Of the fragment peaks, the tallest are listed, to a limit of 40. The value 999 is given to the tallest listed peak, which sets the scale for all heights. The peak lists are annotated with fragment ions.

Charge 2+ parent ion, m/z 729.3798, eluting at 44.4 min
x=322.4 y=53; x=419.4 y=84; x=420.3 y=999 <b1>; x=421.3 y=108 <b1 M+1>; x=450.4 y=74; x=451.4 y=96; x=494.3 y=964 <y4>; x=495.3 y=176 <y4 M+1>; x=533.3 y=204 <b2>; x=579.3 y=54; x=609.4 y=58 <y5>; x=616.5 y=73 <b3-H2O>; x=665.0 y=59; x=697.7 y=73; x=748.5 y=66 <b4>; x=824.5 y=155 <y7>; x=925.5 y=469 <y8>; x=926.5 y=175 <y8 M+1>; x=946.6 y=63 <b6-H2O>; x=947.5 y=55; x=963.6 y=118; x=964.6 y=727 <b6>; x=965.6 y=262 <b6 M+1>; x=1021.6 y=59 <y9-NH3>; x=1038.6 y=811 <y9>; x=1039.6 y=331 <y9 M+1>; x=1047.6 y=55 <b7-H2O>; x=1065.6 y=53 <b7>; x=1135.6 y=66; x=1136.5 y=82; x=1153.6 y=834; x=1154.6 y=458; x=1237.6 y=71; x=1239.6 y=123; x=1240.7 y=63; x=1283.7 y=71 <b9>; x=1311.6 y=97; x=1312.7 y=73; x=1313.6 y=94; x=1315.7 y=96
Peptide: (itraq8)-DITNTDTFAR (high)
Modified residues: an iTRAQ 8-plex tag on the N-terminus | Theoretical neutral mass: 1456.7465 Da | Error: -1.0 ppm | Cleavages seen: 8 of 9 | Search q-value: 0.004 | Measured neutral mass: 1456.745 Da | Residues the ladder does not order: F8-A9

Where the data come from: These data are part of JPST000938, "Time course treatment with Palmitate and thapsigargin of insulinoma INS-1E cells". organism=Rattus rattus. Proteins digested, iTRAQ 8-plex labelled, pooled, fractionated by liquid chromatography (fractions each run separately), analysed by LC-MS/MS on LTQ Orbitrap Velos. Sample details: material: INS-1E insulinoma cells; strain: INS-1E. The peptides come from proteins digested with trypsin. The mass spectrometer used was LTQ Orbitrap Velos, with CID as the fragmentation method. Fragments were measured at unit resolution, so match them within 0.5 m/z.